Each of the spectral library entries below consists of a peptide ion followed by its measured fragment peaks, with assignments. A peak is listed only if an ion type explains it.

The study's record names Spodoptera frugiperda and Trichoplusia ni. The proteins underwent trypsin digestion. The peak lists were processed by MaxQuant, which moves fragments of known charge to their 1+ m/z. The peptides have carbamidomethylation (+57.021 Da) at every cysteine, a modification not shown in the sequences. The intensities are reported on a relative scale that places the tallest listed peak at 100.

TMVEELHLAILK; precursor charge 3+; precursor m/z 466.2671
129.102 43 y1-H2O
130.086 17 y1-NH3
147.113 64 y1
205.100 100 a2
233.096 25 b2
260.197 41 y2
524.315 55 y9-H2O²⁺
533.315 19 y9²⁺
557.404 46 y5
582.851 45 y10²⁺
694.461 21 y6
936.590 27 y8
1065.620 36 y9
ID confidence: confident, 99%

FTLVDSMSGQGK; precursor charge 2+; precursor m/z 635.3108
120.081 14 Imm-F
129.102 10 y1-H2O
147.113 12 y1
221.129 40 a2
231.113 41 b2-H2O
249.123 18 b2
344.198 43 b3-H2O
362.206 9 b3
389.215 10 y4
476.244 14 y5
694.321 34 y7
809.351 84 y8
908.419 100 y9
1021.494 62 y10
ID confidence: confident, 99%